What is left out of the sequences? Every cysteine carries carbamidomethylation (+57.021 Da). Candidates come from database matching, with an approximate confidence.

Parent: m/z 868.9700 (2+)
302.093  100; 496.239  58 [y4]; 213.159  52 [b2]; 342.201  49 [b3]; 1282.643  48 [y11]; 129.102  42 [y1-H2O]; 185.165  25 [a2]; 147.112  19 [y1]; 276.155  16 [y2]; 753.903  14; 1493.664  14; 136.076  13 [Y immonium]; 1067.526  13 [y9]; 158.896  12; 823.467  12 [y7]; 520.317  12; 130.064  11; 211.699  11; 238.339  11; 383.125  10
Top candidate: VLELSKEDTLIGYEK
Match confidence: confident, 99%
Mods: none
Intensity explained: 64%
Cleavages seen: 8 of 14
Source protein: Exonuclease SbcC (BSQ49_04560, A0A3Q8CBW7)
Position in protein: 245-259
Organism: Liquorilactobacillus hordei
Neutral mass: 1735.925 Da
Residues the ladder does not order: V1-L2, S5-K6, E7-D8, T9-I11, G12-Y13

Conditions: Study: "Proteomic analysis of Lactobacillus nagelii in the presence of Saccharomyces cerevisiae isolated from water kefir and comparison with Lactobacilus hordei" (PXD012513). Conditions of this sample: organism: Liquorilactobacillus hordei; strain: TMW 1.1822; material: whole culture cells; treatment: none (single culture); time: 10 hour; medium: water kefir medium. Digest: trypsin. How were the spectra acquired? On Q Exactive HF, using HCD.